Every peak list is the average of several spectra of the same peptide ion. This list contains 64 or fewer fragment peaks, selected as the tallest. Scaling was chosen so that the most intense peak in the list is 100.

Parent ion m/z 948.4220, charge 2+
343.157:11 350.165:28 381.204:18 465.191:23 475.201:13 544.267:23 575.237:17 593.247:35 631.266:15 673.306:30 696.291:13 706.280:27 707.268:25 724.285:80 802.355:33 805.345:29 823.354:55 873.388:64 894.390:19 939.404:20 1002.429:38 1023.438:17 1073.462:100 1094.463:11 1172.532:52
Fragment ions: 381.20 = y3 +FSK | 544.27 = y4 +Y | 673.31 = y5 +E | 802.36 = y6 +E | 873.39 = y7 +A | 1002.43 = y8 +E | 1073.46 = y9 +A | 1172.53 = y10 +V | 350.17 = b3 +SYV | 465.19 = b4 +D | 593.25 = b5 +Q | 724.29 = b6 +M | 823.35 = b7 +V | 894.39 = b8 +A | 1023.44 = b9 +E | 1094.46 = b10 +A | 575.24 = b5-18 | 706.28 = b6-18 | 707.27 = b6-17 | 805.35 = b7-18 | 696.29 = a6 | 939.40 = parent-18^2+ | 343.16 = int(VDQ)
Proposed peptide: SYVDQMVAEAEEYFSK (almost certain, 99%)
Formula: C84H122N18O30S

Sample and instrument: This sample is of Zea mays origin. The experiment used CID for fragmentation.